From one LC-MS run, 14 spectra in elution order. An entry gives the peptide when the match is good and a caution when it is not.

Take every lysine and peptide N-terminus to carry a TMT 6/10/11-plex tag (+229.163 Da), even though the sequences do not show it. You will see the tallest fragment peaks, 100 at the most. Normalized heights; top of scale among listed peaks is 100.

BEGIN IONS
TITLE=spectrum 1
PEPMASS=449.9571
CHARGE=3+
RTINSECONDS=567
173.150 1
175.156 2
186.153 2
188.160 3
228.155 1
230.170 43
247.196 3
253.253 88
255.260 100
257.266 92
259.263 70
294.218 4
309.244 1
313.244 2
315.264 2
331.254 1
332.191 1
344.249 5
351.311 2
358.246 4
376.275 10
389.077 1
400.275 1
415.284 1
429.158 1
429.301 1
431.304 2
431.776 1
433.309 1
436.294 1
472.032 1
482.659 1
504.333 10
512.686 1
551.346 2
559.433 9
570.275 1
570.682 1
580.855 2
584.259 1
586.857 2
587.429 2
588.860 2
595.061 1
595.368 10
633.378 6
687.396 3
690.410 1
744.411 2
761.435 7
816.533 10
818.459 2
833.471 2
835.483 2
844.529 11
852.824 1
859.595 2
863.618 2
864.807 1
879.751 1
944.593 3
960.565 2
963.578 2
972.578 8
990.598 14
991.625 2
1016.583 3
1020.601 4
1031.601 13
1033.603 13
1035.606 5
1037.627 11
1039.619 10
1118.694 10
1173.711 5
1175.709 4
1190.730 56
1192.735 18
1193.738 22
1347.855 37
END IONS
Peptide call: none found

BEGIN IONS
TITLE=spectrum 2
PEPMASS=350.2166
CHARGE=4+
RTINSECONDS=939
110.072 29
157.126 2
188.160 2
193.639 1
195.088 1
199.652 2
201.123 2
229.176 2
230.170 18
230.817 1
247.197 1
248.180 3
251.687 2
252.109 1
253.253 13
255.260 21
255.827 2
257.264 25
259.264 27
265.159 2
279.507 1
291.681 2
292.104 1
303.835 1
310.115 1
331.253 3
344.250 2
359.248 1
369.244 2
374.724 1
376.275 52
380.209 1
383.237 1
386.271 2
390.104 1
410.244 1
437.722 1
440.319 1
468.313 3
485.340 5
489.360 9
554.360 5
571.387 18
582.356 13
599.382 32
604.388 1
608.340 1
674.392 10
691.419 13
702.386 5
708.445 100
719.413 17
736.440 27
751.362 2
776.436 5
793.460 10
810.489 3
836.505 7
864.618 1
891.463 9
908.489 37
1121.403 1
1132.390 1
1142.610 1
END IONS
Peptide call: unidentified

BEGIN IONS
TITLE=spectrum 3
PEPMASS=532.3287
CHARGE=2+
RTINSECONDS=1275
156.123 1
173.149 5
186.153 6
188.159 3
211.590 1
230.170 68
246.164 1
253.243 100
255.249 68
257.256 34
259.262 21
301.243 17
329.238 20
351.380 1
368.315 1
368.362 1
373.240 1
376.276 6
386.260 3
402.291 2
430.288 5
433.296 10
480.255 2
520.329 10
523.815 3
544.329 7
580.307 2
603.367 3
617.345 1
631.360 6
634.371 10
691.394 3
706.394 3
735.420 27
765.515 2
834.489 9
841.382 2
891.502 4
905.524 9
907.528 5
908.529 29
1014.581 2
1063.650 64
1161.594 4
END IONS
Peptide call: VTGGSGK
Assignment confidence: 50%
Alternative assignments: GVGTSGK - 10%; TVGGSGK - 5%; another sequence or form - 35%
Fragment matches, assuming the first:
230.170,intact tag
301.243,a1
329.238,b1
376.276,y1
402.291,a2
430.288,b2
433.296,y2
520.329,y3
523.815,prec-17^2
544.329,b4
603.367,a5
617.345,y5-17
631.360,b5
634.371,y5
735.420,y6
1063.650,prec

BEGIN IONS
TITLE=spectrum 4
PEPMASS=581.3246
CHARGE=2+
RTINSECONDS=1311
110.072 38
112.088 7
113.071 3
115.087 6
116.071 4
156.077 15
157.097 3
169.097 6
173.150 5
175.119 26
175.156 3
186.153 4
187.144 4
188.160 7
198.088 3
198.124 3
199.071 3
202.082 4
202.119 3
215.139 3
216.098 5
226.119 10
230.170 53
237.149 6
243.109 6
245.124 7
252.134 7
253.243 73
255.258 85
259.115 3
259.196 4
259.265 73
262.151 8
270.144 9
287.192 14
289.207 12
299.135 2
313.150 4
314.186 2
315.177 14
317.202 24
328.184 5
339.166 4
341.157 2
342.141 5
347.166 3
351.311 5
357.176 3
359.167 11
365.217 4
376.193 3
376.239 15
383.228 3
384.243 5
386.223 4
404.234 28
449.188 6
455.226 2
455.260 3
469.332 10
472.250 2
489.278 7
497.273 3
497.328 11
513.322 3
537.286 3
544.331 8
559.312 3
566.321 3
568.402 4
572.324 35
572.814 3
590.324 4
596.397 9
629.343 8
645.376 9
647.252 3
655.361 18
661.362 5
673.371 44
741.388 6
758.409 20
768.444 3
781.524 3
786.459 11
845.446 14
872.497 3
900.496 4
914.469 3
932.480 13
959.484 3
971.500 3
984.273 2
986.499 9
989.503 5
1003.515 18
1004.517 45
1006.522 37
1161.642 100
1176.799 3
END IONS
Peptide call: no peptide assigned

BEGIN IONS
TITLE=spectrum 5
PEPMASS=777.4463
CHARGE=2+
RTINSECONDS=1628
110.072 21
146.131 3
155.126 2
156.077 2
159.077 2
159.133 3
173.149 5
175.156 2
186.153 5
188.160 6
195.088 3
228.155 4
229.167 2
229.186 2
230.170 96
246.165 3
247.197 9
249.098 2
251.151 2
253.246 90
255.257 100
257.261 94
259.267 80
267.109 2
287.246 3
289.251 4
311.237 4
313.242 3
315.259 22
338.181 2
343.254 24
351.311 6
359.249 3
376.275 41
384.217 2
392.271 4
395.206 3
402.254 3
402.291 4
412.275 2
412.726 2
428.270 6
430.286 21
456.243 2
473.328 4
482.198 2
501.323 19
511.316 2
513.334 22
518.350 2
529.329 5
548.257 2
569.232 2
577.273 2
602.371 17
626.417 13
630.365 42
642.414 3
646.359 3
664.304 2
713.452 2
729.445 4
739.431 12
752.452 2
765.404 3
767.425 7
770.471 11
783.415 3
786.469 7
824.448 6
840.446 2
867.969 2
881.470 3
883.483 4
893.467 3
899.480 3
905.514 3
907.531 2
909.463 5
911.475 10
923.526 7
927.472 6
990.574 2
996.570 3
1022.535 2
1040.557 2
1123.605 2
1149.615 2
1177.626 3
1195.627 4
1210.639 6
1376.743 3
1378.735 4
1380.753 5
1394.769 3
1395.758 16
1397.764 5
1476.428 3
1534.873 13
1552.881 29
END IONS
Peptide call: unknown

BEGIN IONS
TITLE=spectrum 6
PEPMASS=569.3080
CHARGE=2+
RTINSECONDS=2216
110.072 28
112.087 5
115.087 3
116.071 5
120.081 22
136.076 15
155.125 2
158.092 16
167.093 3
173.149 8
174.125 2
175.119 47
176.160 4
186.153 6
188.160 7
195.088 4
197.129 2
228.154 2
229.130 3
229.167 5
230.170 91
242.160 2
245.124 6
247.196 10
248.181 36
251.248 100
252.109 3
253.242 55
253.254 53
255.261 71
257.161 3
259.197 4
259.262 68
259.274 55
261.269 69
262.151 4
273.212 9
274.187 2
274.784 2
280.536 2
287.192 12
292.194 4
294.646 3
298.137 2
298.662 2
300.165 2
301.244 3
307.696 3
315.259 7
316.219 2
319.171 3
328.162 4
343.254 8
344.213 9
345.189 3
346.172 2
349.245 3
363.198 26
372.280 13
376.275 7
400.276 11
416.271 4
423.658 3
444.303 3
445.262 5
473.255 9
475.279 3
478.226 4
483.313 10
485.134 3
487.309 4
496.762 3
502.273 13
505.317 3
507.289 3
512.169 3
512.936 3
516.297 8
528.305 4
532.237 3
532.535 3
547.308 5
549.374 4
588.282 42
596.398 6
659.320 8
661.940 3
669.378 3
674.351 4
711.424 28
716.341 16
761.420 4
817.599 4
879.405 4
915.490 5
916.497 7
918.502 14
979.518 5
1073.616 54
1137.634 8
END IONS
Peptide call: GLM[Oxidation]LDTSR
Assignment confidence: 90%
Alternative assignments: none
Mods: oxidation on M3 | Theoretical neutral mass: 1136.6062 Da | Precursor mass error: -4.2 ppm | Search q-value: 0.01 | Order not fixed by the main ion series: none
Fragment matches:
112.087,imm. R-17
158.092,y1-17
175.119,y1
230.170,intact tag
245.124,y2-17
259.197,a1
262.151,y2
287.192,b1
345.189,y3-18
346.172,y3-17
363.198,y3
372.280,a2
400.276,b2
478.226,y4
483.313,b3-64
547.308,b3
596.398,b4-64
674.351,y6-64
711.424,b5-64

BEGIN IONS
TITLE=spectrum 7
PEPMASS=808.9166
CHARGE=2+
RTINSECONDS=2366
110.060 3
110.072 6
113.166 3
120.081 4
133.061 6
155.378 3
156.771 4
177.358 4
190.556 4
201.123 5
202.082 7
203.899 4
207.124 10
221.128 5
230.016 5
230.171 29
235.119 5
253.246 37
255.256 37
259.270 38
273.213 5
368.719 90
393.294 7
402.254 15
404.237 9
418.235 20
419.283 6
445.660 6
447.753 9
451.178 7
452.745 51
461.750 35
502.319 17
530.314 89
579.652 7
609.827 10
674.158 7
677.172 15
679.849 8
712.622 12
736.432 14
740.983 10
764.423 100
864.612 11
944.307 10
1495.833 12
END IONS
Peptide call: ATQPHASLSNFTN
Assignment confidence: 50%
Alternative assignments: another sequence or form - 50%
Fragment matches:
110.072,imm. H
120.081,imm. F
133.061,y1
201.123,internal SL
202.082,internal SN
207.124,internal PH-28
230.171,intact tag
235.119,internal PH
273.213,a1
402.254,b2
418.235,b6^2
452.745,b7-18^2
461.750,b7^2
502.319,a3
530.314,b3
609.827,b10-18^2
736.432,a5
764.423,b5

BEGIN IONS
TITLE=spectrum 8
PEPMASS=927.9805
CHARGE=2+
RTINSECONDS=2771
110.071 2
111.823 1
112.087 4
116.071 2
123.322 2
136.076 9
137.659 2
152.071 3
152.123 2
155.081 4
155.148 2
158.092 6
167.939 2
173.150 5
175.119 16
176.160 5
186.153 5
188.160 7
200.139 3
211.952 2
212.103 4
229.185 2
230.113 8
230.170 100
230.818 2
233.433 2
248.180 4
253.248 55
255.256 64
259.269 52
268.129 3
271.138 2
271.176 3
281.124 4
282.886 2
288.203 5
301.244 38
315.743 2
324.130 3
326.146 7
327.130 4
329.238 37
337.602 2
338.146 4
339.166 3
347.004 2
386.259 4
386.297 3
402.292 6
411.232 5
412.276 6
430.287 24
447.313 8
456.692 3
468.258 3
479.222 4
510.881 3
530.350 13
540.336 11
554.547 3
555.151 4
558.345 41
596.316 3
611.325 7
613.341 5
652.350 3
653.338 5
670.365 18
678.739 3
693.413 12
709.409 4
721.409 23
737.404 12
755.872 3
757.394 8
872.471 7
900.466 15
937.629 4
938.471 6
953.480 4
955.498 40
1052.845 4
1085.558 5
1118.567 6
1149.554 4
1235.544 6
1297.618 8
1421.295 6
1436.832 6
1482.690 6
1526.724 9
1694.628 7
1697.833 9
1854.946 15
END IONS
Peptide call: no reliable match

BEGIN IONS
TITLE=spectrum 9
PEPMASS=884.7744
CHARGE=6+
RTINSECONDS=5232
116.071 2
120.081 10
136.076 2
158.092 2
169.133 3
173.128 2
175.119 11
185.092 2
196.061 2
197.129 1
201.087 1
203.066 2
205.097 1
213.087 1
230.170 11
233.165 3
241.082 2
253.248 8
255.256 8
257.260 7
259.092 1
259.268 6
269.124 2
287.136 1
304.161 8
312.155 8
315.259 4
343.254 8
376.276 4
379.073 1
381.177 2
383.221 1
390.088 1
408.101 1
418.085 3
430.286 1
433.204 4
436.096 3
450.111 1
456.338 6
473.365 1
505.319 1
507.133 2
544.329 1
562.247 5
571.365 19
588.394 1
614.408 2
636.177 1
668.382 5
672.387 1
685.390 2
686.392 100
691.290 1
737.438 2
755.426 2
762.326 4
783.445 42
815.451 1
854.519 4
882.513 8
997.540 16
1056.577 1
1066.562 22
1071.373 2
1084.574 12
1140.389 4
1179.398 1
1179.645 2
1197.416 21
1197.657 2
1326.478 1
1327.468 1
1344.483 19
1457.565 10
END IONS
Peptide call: no confident match

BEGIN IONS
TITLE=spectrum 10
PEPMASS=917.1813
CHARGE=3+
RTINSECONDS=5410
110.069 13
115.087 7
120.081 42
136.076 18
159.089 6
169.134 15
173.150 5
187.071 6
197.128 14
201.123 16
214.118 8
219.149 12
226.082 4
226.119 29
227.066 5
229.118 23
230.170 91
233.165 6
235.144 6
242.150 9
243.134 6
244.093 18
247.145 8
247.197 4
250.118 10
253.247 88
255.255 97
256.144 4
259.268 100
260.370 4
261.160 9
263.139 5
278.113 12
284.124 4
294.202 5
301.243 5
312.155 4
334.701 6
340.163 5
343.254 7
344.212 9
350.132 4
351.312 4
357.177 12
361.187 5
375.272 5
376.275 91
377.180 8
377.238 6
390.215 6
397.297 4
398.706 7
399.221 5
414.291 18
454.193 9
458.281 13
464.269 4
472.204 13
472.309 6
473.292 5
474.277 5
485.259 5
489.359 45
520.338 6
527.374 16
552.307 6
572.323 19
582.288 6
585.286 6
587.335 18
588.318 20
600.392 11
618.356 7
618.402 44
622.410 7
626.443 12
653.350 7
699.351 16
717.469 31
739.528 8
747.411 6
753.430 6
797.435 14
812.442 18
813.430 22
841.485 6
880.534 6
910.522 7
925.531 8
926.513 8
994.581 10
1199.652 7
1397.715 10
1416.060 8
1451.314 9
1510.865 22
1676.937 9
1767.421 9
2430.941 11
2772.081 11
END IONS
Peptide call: unidentified

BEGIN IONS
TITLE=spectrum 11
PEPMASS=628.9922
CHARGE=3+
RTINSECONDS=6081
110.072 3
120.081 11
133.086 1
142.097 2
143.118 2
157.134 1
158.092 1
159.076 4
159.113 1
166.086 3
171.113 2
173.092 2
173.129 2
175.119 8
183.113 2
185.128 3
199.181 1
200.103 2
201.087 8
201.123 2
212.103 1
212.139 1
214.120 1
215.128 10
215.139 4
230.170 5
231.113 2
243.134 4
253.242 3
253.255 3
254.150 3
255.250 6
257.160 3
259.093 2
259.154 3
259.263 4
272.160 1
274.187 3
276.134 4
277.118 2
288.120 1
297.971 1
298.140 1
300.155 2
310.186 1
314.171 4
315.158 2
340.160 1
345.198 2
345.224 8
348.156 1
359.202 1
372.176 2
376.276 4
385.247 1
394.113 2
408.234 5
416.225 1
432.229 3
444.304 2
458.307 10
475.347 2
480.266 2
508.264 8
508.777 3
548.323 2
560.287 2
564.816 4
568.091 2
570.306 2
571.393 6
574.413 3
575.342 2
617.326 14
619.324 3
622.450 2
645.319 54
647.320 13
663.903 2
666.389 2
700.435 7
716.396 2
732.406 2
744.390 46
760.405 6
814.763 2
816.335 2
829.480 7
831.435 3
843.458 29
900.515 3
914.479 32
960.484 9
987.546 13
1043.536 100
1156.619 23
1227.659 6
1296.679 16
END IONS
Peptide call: SDQSIAEFVNSLAQF
Assignment confidence: 80%
Alternative assignments: another sequence or form - 20%
Fragment matches:
120.081,imm. F
166.086,y1
230.170,intact tag
276.134,y2-18
277.118,y2-17
348.156,y3-17
432.229,b2
560.287,b3
619.324,a4
647.320,b4
732.406,a5
760.405,b5
831.435,b6
960.484,b7
Further peaks fit a co-eluting peptide: DYHVVAEIASVLSAEELLAVR, 4+, precursor 629.10. Ions: y1 175.119, y2 274.187, y3 345.224, y4 458.307, b2 508.264, y5 571.393, b3 645.319, y6 700.435, b4 744.390, y7 829.480, b5 843.458, y8 900.515, y9 987.546, b7 1043.536, b8 1156.619, b9 1227.659

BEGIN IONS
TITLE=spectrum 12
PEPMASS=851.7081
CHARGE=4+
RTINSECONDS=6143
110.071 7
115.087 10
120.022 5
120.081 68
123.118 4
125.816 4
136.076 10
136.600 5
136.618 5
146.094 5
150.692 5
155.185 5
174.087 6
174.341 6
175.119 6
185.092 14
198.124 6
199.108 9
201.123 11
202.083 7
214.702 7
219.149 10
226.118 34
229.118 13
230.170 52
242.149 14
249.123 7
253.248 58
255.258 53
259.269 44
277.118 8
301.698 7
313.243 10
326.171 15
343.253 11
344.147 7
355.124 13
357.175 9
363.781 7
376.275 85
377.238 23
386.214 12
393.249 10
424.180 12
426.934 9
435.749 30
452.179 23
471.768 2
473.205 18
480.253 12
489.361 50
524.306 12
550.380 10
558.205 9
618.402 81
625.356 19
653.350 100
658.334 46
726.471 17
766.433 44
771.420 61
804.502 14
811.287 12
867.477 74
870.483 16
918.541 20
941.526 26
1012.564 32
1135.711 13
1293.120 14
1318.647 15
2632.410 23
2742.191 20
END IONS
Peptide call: unidentified

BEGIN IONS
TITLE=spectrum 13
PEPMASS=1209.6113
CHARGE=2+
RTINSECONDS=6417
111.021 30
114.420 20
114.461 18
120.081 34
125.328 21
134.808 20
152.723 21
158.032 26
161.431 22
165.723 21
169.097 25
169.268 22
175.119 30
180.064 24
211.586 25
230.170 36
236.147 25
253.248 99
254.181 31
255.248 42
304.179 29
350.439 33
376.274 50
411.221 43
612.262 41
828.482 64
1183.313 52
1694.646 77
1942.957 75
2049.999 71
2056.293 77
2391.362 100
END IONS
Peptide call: unassigned

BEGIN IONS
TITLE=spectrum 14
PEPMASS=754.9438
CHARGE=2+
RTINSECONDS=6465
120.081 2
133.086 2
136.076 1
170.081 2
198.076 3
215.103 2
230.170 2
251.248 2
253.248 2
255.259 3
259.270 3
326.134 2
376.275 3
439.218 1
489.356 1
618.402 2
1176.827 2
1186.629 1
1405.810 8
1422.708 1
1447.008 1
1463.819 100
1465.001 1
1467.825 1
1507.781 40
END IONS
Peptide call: unidentified

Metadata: The material is from Lathyrus oleraceus subsp. oleraceus. Sample conditions: material: seed protein isolate. The digestion used trypsin. The mass spectrometer was Q Exactive.